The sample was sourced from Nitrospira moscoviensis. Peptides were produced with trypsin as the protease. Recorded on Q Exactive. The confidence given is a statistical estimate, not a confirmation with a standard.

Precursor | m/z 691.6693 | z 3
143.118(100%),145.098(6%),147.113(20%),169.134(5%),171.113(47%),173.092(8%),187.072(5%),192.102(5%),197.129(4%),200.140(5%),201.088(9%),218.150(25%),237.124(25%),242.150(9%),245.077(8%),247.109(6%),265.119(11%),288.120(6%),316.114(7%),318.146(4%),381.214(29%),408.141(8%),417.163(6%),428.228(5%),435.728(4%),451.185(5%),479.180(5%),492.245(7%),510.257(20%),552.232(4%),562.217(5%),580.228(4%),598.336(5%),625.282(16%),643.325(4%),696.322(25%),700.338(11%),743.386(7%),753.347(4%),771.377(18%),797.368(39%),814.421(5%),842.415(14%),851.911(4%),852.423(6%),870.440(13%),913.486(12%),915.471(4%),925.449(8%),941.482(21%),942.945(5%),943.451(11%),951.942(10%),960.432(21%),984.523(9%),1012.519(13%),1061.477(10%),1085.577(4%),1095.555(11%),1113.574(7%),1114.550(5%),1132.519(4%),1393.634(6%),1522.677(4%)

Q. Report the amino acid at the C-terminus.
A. K, that is, lysine.

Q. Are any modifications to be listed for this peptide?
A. None.

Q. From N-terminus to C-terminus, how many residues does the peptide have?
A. Residues: 20.

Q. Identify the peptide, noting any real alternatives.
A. {"AVAEARQSGAATYTADEYAK": "99%"}

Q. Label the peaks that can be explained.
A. 143.12 -> a2 | 145.10 -> int. AT-CO | 147.11 -> y1 | 171.11 -> b2 | 173.09 -> int. AT | 187.07 -> int. AD | 200.14 -> y2-H2O | 201.09 -> int. AE | 218.15 -> y2 | 237.12 -> int. TY-CO | 242.15 -> b3 | 245.08 -> int. DE | 247.11 -> int. TY-H2O | 265.12 -> int. TY | 288.12 -> int. TAD | 316.11 -> int. ADE | 381.21 -> y3 | 408.14 -> int. DEY | 417.16 -> int. TADE | 428.23 -> int. AEAR | 435.73 -> b9^2 | 451.19 -> int. YTAD | 479.18 -> int. ADEY | 492.25 -> y4-H2O | 510.26 -> y4 | 598.34 -> b6 | 625.28 -> y5 | 696.32 -> y6 | 797.37 -> y7 | 851.91 -> y16^2 | 870.44 -> b9 | 913.49 -> a10 | 941.48 -> b10 | 942.95 -> y18-H2O^2 | 943.45 -> y18-H2O^2 isotope | 951.94 -> y18^2 | 960.43 -> y8 | 984.52 -> a11 | 1012.52 -> b11 | 1061.48 -> y9 | 1085.58 -> a12 | 1095.56 -> b12-H2O | 1113.57 -> b12 | 1132.52 -> y10

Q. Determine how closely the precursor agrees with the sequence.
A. m/z calculated: 691.6676. Resulting error: +2.4 ppm.

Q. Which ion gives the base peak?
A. m/z 143.118 corresponds to a2, i.e. the first 2 residues (AV), charge 1+, minus CO.